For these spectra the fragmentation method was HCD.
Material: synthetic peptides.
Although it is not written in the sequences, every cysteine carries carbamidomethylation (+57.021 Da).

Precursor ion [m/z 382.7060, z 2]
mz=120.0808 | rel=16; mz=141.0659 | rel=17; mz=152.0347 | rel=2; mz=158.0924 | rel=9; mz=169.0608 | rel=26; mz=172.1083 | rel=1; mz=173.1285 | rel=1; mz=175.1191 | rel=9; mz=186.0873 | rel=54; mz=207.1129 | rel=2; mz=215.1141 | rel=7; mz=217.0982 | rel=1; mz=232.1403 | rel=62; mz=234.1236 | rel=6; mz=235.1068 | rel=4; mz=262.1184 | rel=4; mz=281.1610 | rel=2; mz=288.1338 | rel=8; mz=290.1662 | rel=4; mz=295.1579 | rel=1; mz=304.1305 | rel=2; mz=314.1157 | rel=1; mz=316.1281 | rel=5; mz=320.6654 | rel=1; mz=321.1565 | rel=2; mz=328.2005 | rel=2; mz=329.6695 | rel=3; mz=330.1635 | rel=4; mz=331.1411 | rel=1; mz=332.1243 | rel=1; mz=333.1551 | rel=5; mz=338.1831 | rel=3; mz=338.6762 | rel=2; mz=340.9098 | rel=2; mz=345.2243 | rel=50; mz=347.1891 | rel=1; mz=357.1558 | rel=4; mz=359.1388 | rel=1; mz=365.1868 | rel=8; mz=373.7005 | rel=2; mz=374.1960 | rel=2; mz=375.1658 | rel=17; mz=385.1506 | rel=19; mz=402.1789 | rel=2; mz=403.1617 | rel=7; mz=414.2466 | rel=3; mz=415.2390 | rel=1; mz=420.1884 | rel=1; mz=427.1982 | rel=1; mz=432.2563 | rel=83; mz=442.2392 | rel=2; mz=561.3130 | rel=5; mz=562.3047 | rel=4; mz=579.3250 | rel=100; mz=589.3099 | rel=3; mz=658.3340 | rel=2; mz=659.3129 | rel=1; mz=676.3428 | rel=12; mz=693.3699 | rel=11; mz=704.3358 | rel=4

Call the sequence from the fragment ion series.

The 2+ precursor at m/z 382.7060 corresponds to a neutral mass of 763.397 Da.

y series, C-terminal residue first, counted from water plus a proton (19.018):
y1 175.1191: +156.1013 = R
y2 232.1403: +57.0212 = G
y3 345.2243: +113.0840 = L/I
y4 432.2563: +87.0320 = S
y5 579.3250: +147.0687 = F
y6 693.3699: +114.0449 = N
What remains between the final y ion and the whole peptide (MH+)? 71.03 = A

Stepping through the b ions from the N-terminus, beginning from a proton (1.007):
b2 186.0873: +185.0800 = tentatively A + N, or G + Q, order unknown
b3 333.1551: +147.0678 = F
b4 420.1884: +87.0333 = S
Interval from the last b ion to the full peptide (MH+ less H2O): 326.21 = a gap that this step does not resolve

Assigned peptide ANFSIGR, theoretical mass 763.398 Da. The masses do not tell L from I, so that choice is not read from the ladders.

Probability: 0.99
Annotated peaks: 120.0808 [imm F], 158.0924 [a2], 169.0608 [b2-NH3], 175.1191 [y1], 186.0873 [b2], 207.1129 [int(FS-CO)], 215.1141 [y2-NH3], 217.0982 [int(FS-H2O)], 232.1403 [y2], 234.1236 [int(NF-CO)], 235.1068 [int(FS)], 262.1184 [int(NF)], 281.1610 [y5-H2O++], 290.1662 [y5++], 316.1281 [b3-NH3], 328.2005 [y3-NH3], 333.1551 [b3], 338.1831 [y6-H2O++], 338.6762 [y6-NH3++], 345.2243 [y3], 347.1891 [y6++], 373.7005 [parent-H2O++], 374.1960 [parent-NH3++], 402.1789 [b4-H2O], 403.1617 [b4-NH3], 414.2466 [y4-H2O], 420.1884 [b4], 432.2563 [y4], 561.3130 [y5-H2O], 579.3250 [y5], 676.3428 [y6-NH3], 693.3699 [y6]